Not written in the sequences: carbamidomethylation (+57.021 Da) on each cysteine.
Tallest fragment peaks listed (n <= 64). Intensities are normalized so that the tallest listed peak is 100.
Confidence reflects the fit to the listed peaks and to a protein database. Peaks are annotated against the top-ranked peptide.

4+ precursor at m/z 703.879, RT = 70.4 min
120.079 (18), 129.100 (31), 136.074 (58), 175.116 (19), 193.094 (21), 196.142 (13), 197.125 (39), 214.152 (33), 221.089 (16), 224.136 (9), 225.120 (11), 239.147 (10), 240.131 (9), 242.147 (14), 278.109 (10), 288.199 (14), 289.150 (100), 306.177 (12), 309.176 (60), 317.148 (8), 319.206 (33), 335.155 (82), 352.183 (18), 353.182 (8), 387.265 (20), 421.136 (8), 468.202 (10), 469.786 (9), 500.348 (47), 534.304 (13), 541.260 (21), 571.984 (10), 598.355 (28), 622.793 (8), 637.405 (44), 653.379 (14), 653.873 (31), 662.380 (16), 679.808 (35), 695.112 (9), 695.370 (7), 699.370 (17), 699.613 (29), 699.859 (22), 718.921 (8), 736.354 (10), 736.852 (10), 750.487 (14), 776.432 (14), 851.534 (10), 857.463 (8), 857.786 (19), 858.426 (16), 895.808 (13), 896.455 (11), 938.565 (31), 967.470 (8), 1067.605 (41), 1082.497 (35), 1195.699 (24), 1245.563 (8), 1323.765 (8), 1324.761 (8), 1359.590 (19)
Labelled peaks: y1 +R 175.12, y2 +L 288.20, y3 +V 387.27, y4 +L 500.35, y5 +H 637.41, y5^2+ 319.21, y6 +L 750.49, y7 +T 851.53, y8 +S 938.57, y8^2+ 469.79, y9 +E 1067.61, y9^2+ 534.30, y10 +K 1195.70, y10^2+ 598.36, y11 +Q 1323.77, y11^2+ 662.38, y12^2+ +I 718.92, y14^3+ +YN 571.98, b2 +QL 242.15, y11-H2O^2+ 653.38, y11-NH3^2+ 653.87, b2-H2O 224.14, b2-NH3 225.12, b4-H2O 468.20, b9-NH3 967.47, b10-NH3 1082.50, b10-H2O^2+ 541.26, b11-NH3 1245.56, b11-H2O^2+ 622.79, b12-NH3 1359.59, b12-H2O^2+ 679.81, b13-H2O^2+ 736.35, a2 214.15, precursor-H2O^4+ 699.37, precursor-NH3^4+ 699.61, int(YN) 278.11, imm. Y 136.07, precursor-NH3^4+ isotope 699.86, b13-H2O^2+ isotope 736.85, y11 isotope 1324.76
ID: QLEDGRTLADYNIQKESTLHLVLR (50%) / QLEDGRTLADYNIQKESTLHLVIR (50%)
The I/L forms fit the peaks equally well.
Measured neutral mass: 2811.487 Da

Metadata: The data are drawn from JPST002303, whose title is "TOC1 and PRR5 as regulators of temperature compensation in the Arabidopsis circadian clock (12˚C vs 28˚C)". Organism: Arabidopsis thaliana. Proteins were subjected to digestion with trypsin. These are HCD spectra acquired on Orbitrap Exploris 480.